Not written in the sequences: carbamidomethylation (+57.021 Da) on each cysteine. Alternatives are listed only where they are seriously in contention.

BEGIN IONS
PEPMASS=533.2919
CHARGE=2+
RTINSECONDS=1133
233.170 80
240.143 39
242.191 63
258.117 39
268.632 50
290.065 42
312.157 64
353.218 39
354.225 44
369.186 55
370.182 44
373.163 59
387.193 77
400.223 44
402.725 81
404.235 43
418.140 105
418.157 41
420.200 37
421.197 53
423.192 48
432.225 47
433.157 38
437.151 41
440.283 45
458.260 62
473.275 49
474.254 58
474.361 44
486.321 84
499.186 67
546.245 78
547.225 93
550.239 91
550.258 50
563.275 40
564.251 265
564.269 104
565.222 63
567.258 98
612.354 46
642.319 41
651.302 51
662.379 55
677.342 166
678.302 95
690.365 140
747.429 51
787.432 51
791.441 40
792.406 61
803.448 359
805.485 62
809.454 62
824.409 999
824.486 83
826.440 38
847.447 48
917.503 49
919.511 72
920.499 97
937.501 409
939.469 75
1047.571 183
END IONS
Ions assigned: 564.251 [y4+], 677.342 [y5+ +I], 824.409 [y6+ +F], 937.501 [y7+ +I], 242.191 [b2+ +KI], 662.379 [b5+ +FIC], 387.193 [y3-NH3+], 546.245 [y4-H2O+], 547.225 [y4-NH3+], 421.197 [int. FIC], 550.239 [int. FICE]
Ranked matches: {"KIFICEQK": "95%"}
Modified residues: only the fixed ones
Theoretical neutral mass: 1064.5689 Da
Precursor mass error: +0.4 ppm
Neutral mass: 1064.569 Da

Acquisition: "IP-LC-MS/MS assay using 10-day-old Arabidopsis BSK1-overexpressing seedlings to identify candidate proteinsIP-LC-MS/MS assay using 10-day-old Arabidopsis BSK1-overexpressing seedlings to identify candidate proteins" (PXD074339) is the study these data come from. The specimen is from Arabidopsis thaliana. Sample details: material: seedlings; time: 10 days; extract: anti-GFP immunoprecipitation. Peptides were generated by digestion with trypsin. The instrument was timsTOF Pro, and the fragmentation method was CID.